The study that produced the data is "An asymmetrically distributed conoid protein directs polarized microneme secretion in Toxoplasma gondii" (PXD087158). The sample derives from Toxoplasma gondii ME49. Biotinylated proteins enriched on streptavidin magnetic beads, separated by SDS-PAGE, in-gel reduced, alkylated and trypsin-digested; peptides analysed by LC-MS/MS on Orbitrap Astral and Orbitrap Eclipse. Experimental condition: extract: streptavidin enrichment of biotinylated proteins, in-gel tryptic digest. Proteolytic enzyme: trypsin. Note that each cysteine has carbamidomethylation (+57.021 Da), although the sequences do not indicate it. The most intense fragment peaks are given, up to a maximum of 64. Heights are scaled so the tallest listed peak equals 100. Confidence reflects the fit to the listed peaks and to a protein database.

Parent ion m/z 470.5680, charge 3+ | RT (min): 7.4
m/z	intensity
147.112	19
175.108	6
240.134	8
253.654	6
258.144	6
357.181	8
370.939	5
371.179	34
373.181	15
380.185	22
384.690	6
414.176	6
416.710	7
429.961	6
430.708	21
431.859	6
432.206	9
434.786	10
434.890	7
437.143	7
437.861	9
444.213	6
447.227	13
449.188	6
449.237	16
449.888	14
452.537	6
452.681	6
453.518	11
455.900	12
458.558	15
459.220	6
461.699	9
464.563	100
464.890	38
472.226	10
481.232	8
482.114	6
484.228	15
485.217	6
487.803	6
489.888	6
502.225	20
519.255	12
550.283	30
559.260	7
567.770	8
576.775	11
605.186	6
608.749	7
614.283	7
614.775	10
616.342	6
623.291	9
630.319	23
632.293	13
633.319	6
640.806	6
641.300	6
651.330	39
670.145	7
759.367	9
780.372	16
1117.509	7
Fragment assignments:
147.112,y1
449.237,y4
550.283,y5
651.330,y6
780.372,y7
519.255,y9(2+)
373.181,b3
502.225,b4
630.319,b5
759.367,b6
380.185,b6(2+)
430.708,b7(2+)
481.232,b8(2+)
632.293,b11(2+)
258.144,y2-NH3
432.206,y4-NH3
633.319,y6-H2O
371.179,b6-H2O(2+)
472.226,b8-H2O(2+)
1117.509,b10-H2O
559.260,b10-H2O(2+)
623.291,b11-H2O(2+)
464.563,p-H2O(3+)
464.890,p-NH3(3+)
Leading candidate: SREEKETTSSQK
Probability correct: 0.99
Mods: none
Calculated monoisotopic mass: 1408.6794 Da
Precursor error: +2.0 ppm
Share of listed intensity explained: 61%
Protein's organism: Toxoplasma gondii
Precursor neutral mass: 1408.682 Da